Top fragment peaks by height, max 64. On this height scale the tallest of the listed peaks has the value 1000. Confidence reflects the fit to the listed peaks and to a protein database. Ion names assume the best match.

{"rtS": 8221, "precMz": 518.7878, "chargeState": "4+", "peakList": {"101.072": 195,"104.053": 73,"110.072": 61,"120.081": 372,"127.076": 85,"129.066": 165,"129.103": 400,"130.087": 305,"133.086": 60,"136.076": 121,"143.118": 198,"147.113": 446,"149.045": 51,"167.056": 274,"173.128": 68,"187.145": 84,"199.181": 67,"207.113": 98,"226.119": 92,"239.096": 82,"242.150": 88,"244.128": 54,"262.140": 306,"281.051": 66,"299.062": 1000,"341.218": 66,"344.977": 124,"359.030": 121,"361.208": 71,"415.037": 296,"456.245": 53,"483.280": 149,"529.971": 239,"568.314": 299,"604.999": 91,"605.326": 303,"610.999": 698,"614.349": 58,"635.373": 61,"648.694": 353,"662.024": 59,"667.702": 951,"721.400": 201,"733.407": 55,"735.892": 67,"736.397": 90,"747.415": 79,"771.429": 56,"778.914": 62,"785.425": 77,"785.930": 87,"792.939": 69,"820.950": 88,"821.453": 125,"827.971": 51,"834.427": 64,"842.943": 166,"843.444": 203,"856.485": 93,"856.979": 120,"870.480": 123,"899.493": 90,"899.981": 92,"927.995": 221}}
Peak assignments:
y1+ 147.113
y2+ 262.140
y3+ 361.208
y14+++ 529.971
y15+++ 568.314
y16+++ 610.999
y17+++ 648.694
y18+++ 667.702
b2+ 129.066
b3+ 242.150
y1-H2O+ 129.103
y1-NH3+ 130.087
y2-H2O+ 244.128
a2+ 101.072
Imm-F 120.081
Suggested sequence: AGLQDGDRVLRINGVFVDK [0.99]
Modifications: none; Chemical formula: C90H150N28O28; Precursor error: +2.2 ppm; Explained intensity: 45%; Organism: Homo sapiens

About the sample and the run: The origin of the sample is Homo sapiens. Sample conditions: method: Q Exactive, LC-MS/MS. Peptides were generated by digestion with trypsin. Which fragmentation method? HCD.